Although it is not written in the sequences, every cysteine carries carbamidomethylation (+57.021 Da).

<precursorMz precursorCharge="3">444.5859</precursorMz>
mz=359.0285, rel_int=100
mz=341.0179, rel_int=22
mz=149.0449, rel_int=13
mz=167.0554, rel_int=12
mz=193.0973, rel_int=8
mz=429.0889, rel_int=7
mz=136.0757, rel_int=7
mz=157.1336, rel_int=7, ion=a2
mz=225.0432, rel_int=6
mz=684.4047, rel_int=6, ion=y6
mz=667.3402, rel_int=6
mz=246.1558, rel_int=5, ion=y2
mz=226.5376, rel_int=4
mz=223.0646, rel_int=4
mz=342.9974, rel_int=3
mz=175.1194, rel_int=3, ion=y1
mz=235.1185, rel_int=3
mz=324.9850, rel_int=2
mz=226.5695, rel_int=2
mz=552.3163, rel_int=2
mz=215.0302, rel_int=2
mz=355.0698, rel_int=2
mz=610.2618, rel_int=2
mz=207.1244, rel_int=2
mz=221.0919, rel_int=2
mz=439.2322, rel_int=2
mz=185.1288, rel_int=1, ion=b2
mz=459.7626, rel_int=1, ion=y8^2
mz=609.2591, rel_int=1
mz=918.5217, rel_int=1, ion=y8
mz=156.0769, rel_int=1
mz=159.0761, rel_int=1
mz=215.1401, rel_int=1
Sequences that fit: {"ALSAAPHPLIDAR": "90%"}
PTMs: none
Chemical formula: C59H98N18O17
Calculated monoisotopic mass: 1330.7357 Da
Precursor error: +0.1 ppm
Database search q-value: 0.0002
From protein: Peptidase S9 prolyl oligopeptidase catalytic domain-containing protein (FOMPIDRAFT_1024913, S8DYX2)
Precursor neutral mass: 1330.736 Da
Residues the ladder does not order: A1-L2, S3-A5, P6-H7, P8-D11

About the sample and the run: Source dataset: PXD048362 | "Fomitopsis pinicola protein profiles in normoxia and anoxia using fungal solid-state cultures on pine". Species: Fomitopsis pinicola. The proteins underwent trypsin digestion. Acquisition was done on Orbitrap Exploris 480.